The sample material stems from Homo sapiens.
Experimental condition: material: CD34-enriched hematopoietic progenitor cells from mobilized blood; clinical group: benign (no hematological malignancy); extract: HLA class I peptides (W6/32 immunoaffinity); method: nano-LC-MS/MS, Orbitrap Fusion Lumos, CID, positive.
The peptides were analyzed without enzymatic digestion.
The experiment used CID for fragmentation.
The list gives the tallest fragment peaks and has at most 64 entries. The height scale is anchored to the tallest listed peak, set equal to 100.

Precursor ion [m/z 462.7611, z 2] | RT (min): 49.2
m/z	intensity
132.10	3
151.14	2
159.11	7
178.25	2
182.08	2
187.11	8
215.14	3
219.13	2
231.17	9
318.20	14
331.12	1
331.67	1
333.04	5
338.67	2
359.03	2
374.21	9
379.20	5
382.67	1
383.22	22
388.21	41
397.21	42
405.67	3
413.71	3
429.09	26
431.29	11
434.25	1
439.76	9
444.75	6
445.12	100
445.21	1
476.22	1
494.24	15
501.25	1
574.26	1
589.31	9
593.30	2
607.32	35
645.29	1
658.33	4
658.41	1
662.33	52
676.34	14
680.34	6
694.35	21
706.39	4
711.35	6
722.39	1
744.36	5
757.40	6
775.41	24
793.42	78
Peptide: EHAGVISVL - 99%
Modifications: none
Monoisotopic mass: 923.5076 Da
Precursor mass error: +0.0 ppm
Bond coverage: 5 of 8
Stretches of unproven order: E1-H2, A3-V5
Peak identities: [(793.42, "b8"), (397.21, "b8^2"), (388.21, "b8-H2O^2"), (607.32, "b6"), (775.41, "b8-H2O"), (694.35, "b7"), (494.24, "b5"), (318.20, "y3"), (676.34, "b7-H2O"), (431.29, "y4"), (589.31, "b6-H2O"), (231.17, "y2"), (187.11, "internal-SV"), (159.11, "internal-SV-CO"), (132.10, "y1"), (338.67, "b7-H2O^2"), (476.22, "b5-H2O"), (658.41, "y7")]